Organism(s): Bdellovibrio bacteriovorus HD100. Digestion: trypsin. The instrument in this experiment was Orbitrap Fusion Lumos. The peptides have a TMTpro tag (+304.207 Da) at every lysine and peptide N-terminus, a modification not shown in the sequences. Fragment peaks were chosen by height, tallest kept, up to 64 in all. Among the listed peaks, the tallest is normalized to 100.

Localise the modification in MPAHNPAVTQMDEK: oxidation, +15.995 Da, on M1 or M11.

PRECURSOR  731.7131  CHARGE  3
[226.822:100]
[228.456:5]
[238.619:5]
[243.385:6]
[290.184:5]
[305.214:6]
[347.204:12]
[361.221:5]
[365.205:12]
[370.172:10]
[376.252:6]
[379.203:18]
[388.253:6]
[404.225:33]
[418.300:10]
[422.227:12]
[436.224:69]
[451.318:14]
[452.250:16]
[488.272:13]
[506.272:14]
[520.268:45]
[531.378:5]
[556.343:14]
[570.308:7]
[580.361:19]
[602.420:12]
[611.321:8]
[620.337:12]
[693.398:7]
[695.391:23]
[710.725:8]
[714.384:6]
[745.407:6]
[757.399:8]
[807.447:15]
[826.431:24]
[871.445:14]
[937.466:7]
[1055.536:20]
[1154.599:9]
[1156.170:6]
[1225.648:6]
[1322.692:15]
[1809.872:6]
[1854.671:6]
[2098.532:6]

The site is M1: M[Oxidation]PAHNPAVTQMDEK. Agreement with b5 2+ at 436.224, b7 2+ at 520.268 and y4 at 826.431 is found for M1 but not for M11.

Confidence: 99%
Fragment matches: cleaved tag (305.214), b4 2+ (379.203), b5 2+ (436.224), y1 (451.318), b1 (452.250), b7 2+ (520.268), b3-CH4SO (556.343), y2 (580.361), b9-H2O 2+ (611.321), b3 (620.337), b4-CH4SO (693.398), y3 (695.391), b4 (757.399), b5-CH4SO (807.447), y4 (826.431), b5 (871.445), y5-NH3 (937.466), y6 (1055.536), y7 (1154.599), y8 (1225.648), y9 (1322.692)